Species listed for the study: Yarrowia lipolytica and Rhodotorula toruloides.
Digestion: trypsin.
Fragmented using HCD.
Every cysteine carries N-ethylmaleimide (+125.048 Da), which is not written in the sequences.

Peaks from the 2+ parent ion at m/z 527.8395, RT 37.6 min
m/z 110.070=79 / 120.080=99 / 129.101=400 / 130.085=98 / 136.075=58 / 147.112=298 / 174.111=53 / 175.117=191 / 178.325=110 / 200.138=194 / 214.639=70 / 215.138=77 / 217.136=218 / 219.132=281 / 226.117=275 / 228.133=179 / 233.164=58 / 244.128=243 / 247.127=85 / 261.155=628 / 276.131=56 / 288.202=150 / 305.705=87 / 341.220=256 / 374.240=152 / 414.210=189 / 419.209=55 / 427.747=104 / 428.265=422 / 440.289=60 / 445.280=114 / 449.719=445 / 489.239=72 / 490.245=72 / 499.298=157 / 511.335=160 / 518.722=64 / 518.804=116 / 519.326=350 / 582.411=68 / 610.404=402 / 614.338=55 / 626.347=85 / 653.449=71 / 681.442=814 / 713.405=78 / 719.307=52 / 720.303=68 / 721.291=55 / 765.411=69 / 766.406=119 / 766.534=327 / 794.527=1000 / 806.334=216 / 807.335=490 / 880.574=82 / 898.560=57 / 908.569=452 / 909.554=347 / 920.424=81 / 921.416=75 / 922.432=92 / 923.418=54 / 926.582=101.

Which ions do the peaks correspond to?
y1 +K	147.112
y2 +N	261.155
y3 +I	374.240
y4 +A	445.280
y8	898.560
b4	511.335
b5 +V	610.404
b5++	305.705
b6 +A	681.442
b6++	341.220
b7 +I	794.527
b8 +N	908.569
y1-H2O	129.101
y1-NH3	130.085
y2-NH3	244.128
a5	582.411
a6	653.449
a7	766.534
a8	880.574
prec-NH3++	519.326
internal IN-CO	200.138
internal IN	228.133

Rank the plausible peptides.
RQLIVAINK
Certainty: 0.99

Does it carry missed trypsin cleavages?
Cleavage was missed after R1, for a total of 1.

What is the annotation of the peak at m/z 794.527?
m/z 794.527 is b7: the first 7 residues (RQLIVAI), charge 1+.

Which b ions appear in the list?
b4, b5, b6, b7 and b8.

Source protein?
Elongation factor 1-alpha (Rt10032_c19g6138, A0A511KP50, Rhodotorula toruloides), residues 146 to 154; the same sequence is also encoded elsewhere (other genes: 4).